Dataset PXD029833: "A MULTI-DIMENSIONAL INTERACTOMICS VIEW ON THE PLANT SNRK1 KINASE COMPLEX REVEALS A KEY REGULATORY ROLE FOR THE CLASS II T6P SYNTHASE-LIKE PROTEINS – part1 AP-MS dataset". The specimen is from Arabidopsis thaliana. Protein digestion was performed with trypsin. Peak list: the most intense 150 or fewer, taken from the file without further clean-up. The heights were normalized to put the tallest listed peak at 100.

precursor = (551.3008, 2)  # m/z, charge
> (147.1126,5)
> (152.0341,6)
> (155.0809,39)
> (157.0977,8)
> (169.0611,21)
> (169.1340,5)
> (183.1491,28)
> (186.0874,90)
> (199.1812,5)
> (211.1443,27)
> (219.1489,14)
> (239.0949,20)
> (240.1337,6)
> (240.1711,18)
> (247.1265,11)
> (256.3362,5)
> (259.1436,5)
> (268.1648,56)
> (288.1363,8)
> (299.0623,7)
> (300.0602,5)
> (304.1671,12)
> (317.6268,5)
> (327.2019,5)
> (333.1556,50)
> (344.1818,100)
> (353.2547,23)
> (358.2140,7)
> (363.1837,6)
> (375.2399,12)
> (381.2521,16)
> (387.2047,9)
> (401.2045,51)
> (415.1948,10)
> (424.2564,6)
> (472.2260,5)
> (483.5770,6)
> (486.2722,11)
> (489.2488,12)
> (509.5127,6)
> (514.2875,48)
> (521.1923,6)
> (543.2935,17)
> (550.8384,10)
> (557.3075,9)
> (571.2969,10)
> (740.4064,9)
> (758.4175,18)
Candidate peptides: {"GQFVGVLGPLD": "confident, 99%"}
Modifications: none
Theoretical neutral mass: 1100.5866 Da
Error: +0.4 ppm
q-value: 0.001
Neutral mass: 1100.587 Da
Residues whose order the peaks leave open: G1-Q2, V4-G5, L10-D11
Peak annotations: 155.0809 GP internal | 157.0977 VG internal | 169.0611 b2-17 | 183.1491 PL-28 internal | 186.0874 b2 | 211.1443 PL internal | 247.1265 y2 | 268.1648 LGP internal | 304.1671 FVG internal | 327.2019 GVLG internal | 333.1556 b3 | 344.1818 y3 | 381.2521 LGPL internal | 401.2045 y4 | 415.1948 b4-17 | 472.2260 b5-17 | 489.2488 b5 | 514.2875 y5 | 740.4064 b8-18 | 758.4175 b8